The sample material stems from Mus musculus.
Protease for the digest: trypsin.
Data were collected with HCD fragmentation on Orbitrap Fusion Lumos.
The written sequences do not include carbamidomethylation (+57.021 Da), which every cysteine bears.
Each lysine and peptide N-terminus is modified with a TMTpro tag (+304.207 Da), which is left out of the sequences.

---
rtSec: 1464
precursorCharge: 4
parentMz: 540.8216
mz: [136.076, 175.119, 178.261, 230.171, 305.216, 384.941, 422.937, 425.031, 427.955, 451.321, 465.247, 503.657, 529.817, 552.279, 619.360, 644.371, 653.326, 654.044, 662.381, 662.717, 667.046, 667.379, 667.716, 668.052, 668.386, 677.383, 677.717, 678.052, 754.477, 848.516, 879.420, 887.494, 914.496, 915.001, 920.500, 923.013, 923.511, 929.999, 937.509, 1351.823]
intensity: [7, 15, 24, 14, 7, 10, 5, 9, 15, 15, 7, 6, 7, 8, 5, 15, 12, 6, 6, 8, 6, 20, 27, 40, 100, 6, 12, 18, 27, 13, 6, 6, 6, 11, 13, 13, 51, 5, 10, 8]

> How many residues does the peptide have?
10 amino acid residues.

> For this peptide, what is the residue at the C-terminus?
Arginine, written R.

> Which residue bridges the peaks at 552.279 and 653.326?
With a residue mass of 101.048, threonine (T) matches the gap of 101.047.

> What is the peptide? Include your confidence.
CSTPEEIKKR - 99%

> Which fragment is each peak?
175.119 is y1, 384.941 is y4+++, 427.955 is y5+++, 754.477 is y7++, 848.516 is y9++, 465.247 is b1, 552.279 is b2, 653.326 is b3, 879.420 is b5, 662.717 is b9+++, 305.216 is intact tag

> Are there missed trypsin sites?
Count: 2. Location: after K8 and K9.

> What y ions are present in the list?
y1, y4, y5, y7 and y9.

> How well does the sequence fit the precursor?
Theoretical m/z = 540.8211, thus error = +0.9 ppm.